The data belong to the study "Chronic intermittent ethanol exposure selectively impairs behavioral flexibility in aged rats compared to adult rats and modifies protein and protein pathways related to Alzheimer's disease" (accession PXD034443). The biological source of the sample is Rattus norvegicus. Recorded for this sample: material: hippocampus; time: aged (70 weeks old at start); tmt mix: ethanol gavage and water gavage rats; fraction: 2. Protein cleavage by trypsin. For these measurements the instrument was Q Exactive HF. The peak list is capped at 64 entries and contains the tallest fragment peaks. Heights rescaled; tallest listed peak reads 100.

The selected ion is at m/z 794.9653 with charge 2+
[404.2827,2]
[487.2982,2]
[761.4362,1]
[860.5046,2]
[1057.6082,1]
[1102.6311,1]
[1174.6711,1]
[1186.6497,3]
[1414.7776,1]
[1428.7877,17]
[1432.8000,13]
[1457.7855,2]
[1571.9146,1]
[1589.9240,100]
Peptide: (tmtpro)-VEEVVLEAIGAR (0.90)
Mods: a TMTpro tag on the N-terminus; Elemental formula: C64[13C]7H122N16[15N]2O22; Matched intensity: 5%; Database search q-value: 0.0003; Measured neutral mass: 1587.916 Da; Order taken from the database: E2-V4, L6-E7, A8-R12
Assignments: 404.28 b1 | 487.30 y5 | 761.44 b4 | 860.50 b5 | 1102.63 b7